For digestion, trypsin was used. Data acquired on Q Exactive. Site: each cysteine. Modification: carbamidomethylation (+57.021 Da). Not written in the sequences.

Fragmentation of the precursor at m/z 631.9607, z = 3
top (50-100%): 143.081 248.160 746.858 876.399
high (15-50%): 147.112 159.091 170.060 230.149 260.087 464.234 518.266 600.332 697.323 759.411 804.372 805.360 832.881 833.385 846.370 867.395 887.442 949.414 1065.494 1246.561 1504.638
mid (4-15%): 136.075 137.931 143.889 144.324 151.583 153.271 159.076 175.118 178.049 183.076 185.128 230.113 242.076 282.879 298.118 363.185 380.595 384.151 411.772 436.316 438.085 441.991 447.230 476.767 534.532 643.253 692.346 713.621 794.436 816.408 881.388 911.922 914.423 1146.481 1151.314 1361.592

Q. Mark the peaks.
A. y1+ = 147.112; y2+ = 248.160; y3+ = 363.185; y4+ = 464.234; y6+ = 692.346; y12++ = 697.323; y13++ = 746.858; y14++ = 804.372; y15++ = 832.881; y16++ = 876.399; y17++ = 911.922; b2+ = 143.081; b3+ = 230.113; y2-H2O+ = 230.149; y16-H2O++ = 867.395; b5-H2O+ = 384.151; internal AS = 159.076; internal SGD-H2O = 242.076; internal SGD = 260.087; y15++ isotope = 833.385

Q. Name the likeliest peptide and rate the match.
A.
#1 AASGDVESDRDVVETDTK, firm

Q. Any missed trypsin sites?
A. The number of missed sites is 1: after R10.